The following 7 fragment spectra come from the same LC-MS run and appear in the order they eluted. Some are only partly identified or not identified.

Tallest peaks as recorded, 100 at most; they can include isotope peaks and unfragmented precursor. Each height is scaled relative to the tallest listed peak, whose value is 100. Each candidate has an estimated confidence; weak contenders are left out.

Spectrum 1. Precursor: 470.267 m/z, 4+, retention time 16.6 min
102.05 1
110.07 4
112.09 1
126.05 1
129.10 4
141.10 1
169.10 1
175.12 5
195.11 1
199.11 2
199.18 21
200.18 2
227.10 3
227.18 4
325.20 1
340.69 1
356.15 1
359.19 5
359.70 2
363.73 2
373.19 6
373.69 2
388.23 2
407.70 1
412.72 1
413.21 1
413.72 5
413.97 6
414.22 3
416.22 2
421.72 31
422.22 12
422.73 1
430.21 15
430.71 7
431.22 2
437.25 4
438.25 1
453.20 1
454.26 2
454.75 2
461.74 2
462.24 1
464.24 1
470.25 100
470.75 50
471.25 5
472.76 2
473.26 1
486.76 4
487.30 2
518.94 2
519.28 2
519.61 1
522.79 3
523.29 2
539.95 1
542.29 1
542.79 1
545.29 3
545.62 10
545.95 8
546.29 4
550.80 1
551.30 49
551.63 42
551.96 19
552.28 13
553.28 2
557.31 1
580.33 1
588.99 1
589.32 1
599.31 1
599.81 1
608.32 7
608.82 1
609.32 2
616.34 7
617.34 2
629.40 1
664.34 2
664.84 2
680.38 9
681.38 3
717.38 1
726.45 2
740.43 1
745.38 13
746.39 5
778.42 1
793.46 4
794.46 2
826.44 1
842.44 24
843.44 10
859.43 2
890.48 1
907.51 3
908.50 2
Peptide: unassigned

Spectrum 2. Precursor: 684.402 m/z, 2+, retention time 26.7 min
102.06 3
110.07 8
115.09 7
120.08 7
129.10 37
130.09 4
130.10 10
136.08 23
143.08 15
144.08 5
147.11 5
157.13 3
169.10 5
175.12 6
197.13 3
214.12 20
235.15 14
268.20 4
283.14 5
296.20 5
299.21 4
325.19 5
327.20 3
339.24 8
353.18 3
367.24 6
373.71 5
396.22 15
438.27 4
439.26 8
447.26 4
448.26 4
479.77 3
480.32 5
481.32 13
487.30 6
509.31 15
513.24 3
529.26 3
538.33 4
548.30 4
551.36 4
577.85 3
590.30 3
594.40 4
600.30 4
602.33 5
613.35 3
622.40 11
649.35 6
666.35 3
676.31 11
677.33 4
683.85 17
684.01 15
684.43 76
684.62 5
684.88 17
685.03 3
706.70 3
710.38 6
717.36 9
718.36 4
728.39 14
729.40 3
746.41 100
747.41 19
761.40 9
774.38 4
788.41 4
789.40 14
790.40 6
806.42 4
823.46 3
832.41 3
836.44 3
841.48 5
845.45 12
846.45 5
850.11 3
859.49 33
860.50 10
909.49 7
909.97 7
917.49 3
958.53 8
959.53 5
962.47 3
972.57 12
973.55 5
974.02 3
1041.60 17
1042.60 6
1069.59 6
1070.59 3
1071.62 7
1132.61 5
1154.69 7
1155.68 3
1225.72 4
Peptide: AAALS(-18.01)IIPTTTGAAK
Certainty: very likely
Matched intensity: 47%
Assigned peaks: 746.41 [y8]; 129.10 [y1-H2O]; 859.49 [y9]; 214.12 [b3]; 747.41 [y8 isotope]; 1041.60 [y11]; 143.08 [b2]; 509.31 [b6]; 396.22 [b5]; 728.39 [y8-H2O]; 481.32 [a6]; 972.57 [y10]; 622.40 [b7]; 860.50 [y9 isotope]; 1154.69 [y12]; 115.09 [a2]; 1042.60 [y11 isotope]; 367.24 [ALS(-18.01)I internal]; 649.35 [y7]; 841.48 [y9-H2O]; 325.19 [AALS(-18.01) internal]; 373.71 [y8^2]; 147.11 [y1]; 296.20 [LS(-18.01)I internal]; 130.09 [y1-NH3]; 1225.72 [y13]; 447.26 [y5]; 548.30 [y6]; 594.40 [a7]; 299.21 [a4]; 529.26 [PTTTGA internal]; 729.40 [y8-H2O isotope]; 577.85 [y12^2]; 327.20 [b4]

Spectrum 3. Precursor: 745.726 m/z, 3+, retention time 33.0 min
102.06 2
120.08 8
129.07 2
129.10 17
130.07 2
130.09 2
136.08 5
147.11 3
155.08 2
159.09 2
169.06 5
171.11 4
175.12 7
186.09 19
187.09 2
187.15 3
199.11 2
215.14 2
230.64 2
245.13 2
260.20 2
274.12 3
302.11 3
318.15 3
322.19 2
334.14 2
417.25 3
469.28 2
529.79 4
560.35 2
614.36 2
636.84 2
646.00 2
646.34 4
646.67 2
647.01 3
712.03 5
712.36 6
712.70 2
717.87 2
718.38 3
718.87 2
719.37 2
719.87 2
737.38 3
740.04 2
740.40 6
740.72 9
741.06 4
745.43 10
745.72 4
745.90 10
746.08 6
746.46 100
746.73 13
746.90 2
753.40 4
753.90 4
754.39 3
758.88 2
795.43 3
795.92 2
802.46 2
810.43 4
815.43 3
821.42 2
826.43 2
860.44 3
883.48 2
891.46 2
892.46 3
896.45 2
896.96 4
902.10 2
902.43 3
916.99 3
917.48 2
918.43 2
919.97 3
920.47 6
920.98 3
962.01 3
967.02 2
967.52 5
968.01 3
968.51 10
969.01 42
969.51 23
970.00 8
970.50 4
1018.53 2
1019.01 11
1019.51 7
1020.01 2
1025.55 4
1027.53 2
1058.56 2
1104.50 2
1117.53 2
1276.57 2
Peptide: GQIPGYLAFVSGPSRTADIER picked at isotope +1
Certainty: near certain
Matched intensity: 31%; Protein match: L-lactate dehydrogenase complex protein LldG (SAMN02745219_00335, A0A1M6B7G7)
Assigned peaks: 969.01 [y18^2 isotope]; 969.51 [y18^2 2nd isotope]; 186.09 [b2]; 968.51 [y18^2]; 120.08 [imm F]; 175.12 [y1]; 920.47 [y17^2 isotope]; 136.08 [imm Y]; 169.06 [b2-NH3]; 753.90 [y14^2 isotope]; 753.40 [y14^2]; 417.25 [y3]; 718.38 [y13^2 isotope]; 860.44 [y7]; 919.97 [y17^2]; 318.15 [PGY internal]; 920.98 [y17^2 2nd isotope]; 719.37 [y13^2 3rd isotope]; 718.87 [y13^2 2nd isotope]; 891.46 [y16^2]; 187.09 [b2 isotope]; 717.87 [y13^2]; 1027.53 [y9-NH3]; 102.06 [imm E]

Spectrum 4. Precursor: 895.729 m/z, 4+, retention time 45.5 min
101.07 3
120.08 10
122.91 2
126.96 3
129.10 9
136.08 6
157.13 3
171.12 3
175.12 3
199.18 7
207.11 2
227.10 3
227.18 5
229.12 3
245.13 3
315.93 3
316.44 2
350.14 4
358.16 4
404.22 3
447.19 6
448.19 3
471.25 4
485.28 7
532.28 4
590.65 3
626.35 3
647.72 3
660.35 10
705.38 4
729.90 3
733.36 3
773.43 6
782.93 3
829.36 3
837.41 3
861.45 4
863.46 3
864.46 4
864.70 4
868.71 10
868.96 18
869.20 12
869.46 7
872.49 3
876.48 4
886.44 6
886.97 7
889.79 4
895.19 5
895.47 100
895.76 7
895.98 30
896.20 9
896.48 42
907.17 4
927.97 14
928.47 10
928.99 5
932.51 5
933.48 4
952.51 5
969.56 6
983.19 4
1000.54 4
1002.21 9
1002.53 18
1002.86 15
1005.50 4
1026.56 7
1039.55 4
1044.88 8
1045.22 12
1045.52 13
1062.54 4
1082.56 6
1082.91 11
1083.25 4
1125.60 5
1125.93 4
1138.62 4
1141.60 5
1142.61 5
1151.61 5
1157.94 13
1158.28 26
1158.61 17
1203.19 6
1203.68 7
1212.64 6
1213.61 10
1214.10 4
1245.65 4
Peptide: none found

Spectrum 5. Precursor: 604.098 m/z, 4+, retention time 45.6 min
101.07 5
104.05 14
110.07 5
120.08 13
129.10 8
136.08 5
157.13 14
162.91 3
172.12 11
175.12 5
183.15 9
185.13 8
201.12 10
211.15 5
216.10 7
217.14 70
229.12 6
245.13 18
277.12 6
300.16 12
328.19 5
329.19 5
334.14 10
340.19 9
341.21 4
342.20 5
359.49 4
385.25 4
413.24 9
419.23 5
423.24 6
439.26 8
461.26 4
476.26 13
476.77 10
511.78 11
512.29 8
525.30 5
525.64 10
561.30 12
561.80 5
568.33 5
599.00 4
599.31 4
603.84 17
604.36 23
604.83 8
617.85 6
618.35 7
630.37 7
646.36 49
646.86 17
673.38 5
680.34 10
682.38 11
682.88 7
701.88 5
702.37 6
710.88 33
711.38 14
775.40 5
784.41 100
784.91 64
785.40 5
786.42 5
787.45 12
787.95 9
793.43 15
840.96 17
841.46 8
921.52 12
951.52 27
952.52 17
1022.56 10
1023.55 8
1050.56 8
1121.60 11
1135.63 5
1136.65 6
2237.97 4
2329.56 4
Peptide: unassigned

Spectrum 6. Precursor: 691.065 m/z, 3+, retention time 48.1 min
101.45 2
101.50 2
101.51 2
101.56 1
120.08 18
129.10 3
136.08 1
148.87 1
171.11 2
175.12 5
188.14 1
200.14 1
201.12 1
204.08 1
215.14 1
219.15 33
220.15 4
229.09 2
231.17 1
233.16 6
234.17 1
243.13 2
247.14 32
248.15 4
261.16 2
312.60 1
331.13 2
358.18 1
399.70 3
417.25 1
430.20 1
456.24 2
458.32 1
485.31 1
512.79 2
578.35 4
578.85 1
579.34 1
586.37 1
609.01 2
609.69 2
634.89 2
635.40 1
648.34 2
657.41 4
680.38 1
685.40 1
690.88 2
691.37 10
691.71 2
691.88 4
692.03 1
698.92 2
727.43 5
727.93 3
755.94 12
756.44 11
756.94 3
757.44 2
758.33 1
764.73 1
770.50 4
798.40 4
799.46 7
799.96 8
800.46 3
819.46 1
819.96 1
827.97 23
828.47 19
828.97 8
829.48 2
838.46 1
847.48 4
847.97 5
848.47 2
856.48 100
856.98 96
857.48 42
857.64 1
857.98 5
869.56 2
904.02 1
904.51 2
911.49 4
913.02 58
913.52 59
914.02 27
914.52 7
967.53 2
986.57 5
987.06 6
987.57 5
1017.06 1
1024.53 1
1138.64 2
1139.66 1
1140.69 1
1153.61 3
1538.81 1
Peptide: VFIGGSGGQLGE(+14.02)IVQLLAE(+14.02)R
Certainty: very likely
Matched intensity: 86%; Protein match: Cobalt-precorrin 7 C15-methyltransferase (SAMN02745219_00954, A0A1M6DKZ7)
Assigned peaks: 856.48 [y17^2]; 856.98 [y17^2 isotope]; 913.52 [y18^2 isotope]; 913.02 [y18^2]; 857.48 [y17^2 2nd isotope]; 219.15 [a2]; 247.14 [b2]; 914.02 [y18^2 2nd isotope]; 827.97 [y16^2]; 828.47 [y16^2 isotope]; 120.08 [imm F]; 755.94 [y14^2]; 756.44 [y14^2 isotope]; 799.96 [y15^2 isotope]; 828.97 [y16^2 2nd isotope]; 799.46 [y15^2]; 914.52 [y18^2 3rd isotope]; 987.06 [y19^2 isotope]; 857.98 [y17^2 3rd isotope]; 847.97 [y17-NH3^2]; 987.57 [y19^2 2nd isotope]; 175.12 [y1]; 986.57 [y19^2]; 727.43 [y13^2]; 248.15 [b2 isotope]; 847.48 [y17-H2O^2]; 578.35 [y10^2]; 220.15 [a2 isotope]; 800.46 [y15^2 2nd isotope]; 727.93 [y13^2 isotope]; 756.94 [y14^2 2nd isotope]; 634.89 [y11^2]; 829.48 [y16^2 3rd isotope]; 904.51 [y18-NH3^2]; 609.01 [y18^3]; 698.92 [y12^2]; 171.11 [IG internal]; 261.16 [FI internal]; 1138.64 [y10-NH3]; 757.44 [y14^2 3rd isotope]; 1139.66 [y10-NH3 isotope]; 904.02 [y18-H2O^2]; 685.40 [precursor-NH3^3]; 819.96 [y16-NH3^2 isotope]; 578.85 [y10^2 isotope]; 819.46 [y16-NH3^2]

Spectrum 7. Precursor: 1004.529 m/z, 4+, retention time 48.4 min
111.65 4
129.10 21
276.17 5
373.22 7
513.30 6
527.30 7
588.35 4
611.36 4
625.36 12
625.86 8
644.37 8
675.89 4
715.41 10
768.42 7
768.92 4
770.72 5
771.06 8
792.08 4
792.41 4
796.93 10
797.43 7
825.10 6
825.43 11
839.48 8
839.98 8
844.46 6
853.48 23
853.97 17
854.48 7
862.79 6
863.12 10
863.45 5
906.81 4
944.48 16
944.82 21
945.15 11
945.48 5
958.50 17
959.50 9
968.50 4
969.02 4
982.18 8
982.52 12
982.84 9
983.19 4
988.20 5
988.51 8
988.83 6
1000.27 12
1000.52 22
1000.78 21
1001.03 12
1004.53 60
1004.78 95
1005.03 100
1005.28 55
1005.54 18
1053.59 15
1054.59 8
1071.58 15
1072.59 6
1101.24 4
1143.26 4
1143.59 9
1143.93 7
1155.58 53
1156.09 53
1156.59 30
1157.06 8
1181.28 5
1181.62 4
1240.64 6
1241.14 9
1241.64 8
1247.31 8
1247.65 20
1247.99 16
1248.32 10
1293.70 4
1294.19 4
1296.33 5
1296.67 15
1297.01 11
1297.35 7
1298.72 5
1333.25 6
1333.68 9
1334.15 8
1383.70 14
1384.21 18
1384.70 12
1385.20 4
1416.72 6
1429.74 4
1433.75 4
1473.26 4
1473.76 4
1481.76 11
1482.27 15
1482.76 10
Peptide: KFADILKNHPVTGQGLPNYGTNVLMNVINEAGTLPTR + a sodium ion in place of a proton (+21.982 Da) (site open)
Certainty: toss-up
Assigned peaks: 1005.03 [precursor^4 2nd isotope]; 1004.78 [precursor^4 isotope]; 1004.53 [precursor^4]; 1005.28 [precursor^4 3rd isotope]; 1000.52 [precursor-NH3^4 isotope]; 1000.78 [precursor-NH3^4 2nd isotope]; 1247.65 [b35^3 isotope]; 958.50 [y9]; 1247.99 [b35^3 2nd isotope]; 1296.67 [y36^3 isotope]; 1053.59 [y10-H2O]; 1071.58 [y10]; 1000.27 [precursor-NH3^4]; 1001.03 [precursor-NH3^4 3rd isotope]; 982.52 [b27^3 isotope]; 1297.01 [y36^3 2nd isotope]; 715.41 [y7]; 1248.32 [b35^3 3rd isotope]; 1143.59 [b32^3]; 959.50 [y9 isotope]; 644.37 [y6]; 1247.31 [b35^3]; 1054.59 [y10-H2O isotope]; 982.18 [b27^3]; 527.30 [y10-H2O^2]; 373.22 [y3]; 1143.93 [b32^3 isotope]; 1297.35 [y36^3 3rd isotope]; 844.46 [y8]; 1072.59 [y10 isotope]; 276.17 [b2]; 1296.33 [y36^3]; 968.50 [b18-NH3^2]

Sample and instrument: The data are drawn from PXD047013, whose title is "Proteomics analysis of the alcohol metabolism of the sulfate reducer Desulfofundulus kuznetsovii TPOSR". Species sampled: Desulfofundulus sp. TPOSR. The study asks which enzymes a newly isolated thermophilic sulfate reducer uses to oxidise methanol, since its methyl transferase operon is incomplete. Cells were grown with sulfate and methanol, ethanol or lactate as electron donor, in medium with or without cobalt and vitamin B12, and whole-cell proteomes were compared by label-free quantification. The sample: strain: TPOSR (DSM 110707); genome: GCF_011393055.1; material: cells; treatment: lactate (20 mM) as electron donor; time: mid-exponential phase. Proteins were cut into peptides with trypsin. Acquisition details: instrument Orbitrap Exploris 480, fragmentation HCD.